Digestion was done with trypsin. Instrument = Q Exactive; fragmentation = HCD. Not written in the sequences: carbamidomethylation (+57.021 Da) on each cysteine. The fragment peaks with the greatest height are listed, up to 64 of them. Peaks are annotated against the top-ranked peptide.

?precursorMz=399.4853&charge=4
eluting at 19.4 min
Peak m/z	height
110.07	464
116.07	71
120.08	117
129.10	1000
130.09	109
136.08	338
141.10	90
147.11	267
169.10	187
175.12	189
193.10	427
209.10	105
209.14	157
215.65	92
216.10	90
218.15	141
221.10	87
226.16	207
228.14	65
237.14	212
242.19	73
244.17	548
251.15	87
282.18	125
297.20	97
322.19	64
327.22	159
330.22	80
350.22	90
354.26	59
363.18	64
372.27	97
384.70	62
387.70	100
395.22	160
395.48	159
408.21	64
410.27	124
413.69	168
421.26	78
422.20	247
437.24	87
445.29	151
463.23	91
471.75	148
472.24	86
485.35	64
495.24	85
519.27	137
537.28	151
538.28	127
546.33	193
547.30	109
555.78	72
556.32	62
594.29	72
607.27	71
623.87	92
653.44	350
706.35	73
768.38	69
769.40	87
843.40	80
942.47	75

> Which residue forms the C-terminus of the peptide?
That is lysine (K).

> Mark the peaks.
147.11 → y1 +K
244.17 → y2 +P
372.27 → y3 +K
485.35 → y4 +L
653.44 → y6 +PA
327.22 → y6^2+
445.29 → y8^2+ +HV
297.20 → y8^3+
330.22 → y9^3+ +V
623.87 → y11^2+ +EE
607.27 → b5
706.35 → b6 +V
843.40 → b7 +H
422.20 → b7^2+
942.47 → b8 +V
471.75 → b8^2+
555.78 → b10^2+ +PA
129.10 → y1-18
130.09 → y1-17
226.16 → y2-18
169.10 → b2-17
413.69 → b7-17^2+
463.23 → b8-17^2+
395.22 → prec-17^4+
193.10 → int(GY-28)
209.14 → int(VH-28)
221.10 → int(GY)
237.14 → int(VH)
242.19 → int(LK)
282.18 → int(PAL)
110.07 → imm. H
136.08 → imm. Y
395.48 → prec-17^4+ isotope

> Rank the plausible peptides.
{"KGYEEVHVPALKPK": "confident, 99%"}

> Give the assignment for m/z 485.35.
That's y4 at m/z 485.35, in other words the last 4 residues (LKPK), charge 1+.

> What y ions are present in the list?
y1, y2, y3, y4, y6, y8, y9 and y11.

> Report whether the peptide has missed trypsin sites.
The chain stayed uncut after K1, which makes 1.